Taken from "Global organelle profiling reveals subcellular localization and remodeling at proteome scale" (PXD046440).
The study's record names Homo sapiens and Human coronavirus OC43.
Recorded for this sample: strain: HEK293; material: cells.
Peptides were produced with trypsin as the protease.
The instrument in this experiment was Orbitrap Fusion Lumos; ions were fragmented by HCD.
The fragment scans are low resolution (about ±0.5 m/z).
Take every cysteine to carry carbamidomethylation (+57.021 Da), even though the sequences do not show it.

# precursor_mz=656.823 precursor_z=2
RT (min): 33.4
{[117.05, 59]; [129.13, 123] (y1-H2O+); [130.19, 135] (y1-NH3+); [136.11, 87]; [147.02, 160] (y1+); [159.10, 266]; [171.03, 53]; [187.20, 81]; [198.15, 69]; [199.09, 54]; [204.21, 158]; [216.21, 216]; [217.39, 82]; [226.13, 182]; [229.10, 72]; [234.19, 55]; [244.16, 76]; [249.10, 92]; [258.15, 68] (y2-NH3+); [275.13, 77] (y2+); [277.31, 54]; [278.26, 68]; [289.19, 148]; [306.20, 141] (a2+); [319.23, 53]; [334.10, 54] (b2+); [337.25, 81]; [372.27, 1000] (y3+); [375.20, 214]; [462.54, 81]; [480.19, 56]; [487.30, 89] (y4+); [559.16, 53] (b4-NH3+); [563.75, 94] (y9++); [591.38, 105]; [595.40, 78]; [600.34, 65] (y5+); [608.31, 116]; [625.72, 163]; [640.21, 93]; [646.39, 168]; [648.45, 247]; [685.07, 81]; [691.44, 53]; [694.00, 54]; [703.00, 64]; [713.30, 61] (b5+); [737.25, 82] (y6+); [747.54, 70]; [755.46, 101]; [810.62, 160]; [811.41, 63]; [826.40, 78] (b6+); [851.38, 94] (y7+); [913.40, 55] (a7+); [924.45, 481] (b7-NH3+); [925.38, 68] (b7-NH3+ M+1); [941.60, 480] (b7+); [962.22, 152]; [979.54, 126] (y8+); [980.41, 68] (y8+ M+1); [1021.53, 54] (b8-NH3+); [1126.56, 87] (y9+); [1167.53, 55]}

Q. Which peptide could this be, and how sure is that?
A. WFQNHLDPQK (confidence 0.99)

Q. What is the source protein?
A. Translation machinery-associated protein 16 (TMA16, Q96EY4, Homo sapiens), residues 57 to 66.

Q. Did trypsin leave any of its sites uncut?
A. There are none.